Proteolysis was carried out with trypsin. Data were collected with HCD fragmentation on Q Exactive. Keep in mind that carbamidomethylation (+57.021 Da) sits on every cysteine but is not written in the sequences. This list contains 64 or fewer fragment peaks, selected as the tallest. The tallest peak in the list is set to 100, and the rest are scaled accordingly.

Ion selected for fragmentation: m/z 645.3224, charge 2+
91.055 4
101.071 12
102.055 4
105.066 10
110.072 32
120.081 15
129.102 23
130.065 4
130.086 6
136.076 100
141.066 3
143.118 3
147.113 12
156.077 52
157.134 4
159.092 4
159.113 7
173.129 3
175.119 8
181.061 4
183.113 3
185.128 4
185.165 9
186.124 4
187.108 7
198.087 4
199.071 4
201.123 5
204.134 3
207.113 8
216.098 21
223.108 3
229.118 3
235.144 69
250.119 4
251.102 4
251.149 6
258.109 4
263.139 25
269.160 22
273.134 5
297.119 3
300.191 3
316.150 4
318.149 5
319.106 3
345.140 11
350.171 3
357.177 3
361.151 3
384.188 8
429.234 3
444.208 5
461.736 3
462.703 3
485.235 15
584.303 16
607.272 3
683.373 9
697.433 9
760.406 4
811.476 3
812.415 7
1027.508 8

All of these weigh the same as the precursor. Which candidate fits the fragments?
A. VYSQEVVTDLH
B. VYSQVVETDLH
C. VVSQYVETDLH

(A)
Matches (b and y ions) = 11 for A, 9 for B and 5 for C.

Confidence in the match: 99%
Assigned peaks:
ion	m/z
immonium Q	101.071
immonium E	102.055
immonium H	110.072
immonium Y	136.076
y1	156.077
int(VT-28)	173.129
int(VT-18)	183.113
int(SQ-18)	198.087
int(VT)	201.123
int(SQ)	216.098
int(YS-28)	223.108
int(EV)	229.118
a2	235.144
int(YS)	251.102
y2-18	251.149
int(QE)	258.109
b2	263.139
y2	269.160
int(VVT)	300.191
int(VTD)	316.150
int(SQE)	345.140
b3	350.171
int(QEV)	357.177
y3	384.188
int(EVVT)	429.234
int(SQEV)	444.208
y8-18^2+	461.736
y4	485.235
y5	584.303
b5	607.272
y6	683.373
y7	812.415
y9	1027.508